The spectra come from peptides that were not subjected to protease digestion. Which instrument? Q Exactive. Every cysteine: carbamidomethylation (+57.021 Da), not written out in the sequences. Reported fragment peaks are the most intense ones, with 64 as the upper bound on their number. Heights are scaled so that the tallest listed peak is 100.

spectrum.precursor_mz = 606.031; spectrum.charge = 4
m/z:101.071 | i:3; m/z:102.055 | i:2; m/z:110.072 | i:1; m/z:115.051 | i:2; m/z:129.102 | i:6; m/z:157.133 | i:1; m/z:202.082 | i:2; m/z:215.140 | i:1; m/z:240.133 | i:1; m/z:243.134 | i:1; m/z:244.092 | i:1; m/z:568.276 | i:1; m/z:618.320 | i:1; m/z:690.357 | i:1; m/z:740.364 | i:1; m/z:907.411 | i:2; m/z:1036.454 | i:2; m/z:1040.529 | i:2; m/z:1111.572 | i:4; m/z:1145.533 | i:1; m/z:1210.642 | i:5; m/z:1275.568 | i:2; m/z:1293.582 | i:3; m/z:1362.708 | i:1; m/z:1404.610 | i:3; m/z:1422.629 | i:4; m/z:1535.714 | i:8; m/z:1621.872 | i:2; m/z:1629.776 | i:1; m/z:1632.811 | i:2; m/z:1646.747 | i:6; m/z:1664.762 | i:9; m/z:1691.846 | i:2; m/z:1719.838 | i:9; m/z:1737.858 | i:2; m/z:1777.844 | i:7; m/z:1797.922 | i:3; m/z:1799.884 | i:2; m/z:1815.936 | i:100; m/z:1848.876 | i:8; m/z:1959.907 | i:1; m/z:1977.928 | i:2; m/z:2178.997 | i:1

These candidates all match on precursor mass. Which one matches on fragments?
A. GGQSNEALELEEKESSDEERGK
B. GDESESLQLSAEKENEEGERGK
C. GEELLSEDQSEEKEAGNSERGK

A, that is, GGQSNEALELEEKESSDEERGK. Tally of matched b and y ions: 12 for A, 0 for B and 1 for C.

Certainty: 99%
Explained peaks:
  618.320 y5
  907.411 y8
  1036.454 y9
  1293.582 y11
  1422.629 y12
  1535.714 y13
  1664.762 y14
  1777.844 y15
  1848.876 y16
  1977.928 y17
  2178.997 y19
  115.051 b2
  129.102 y1-H2O
  1275.568 y11-H2O
  1404.610 y12-H2O
  1646.747 y14-H2O
  1959.907 y17-H2O
  1145.533 y20-NH3^2+
  101.071 imm. Q
  102.055 imm. E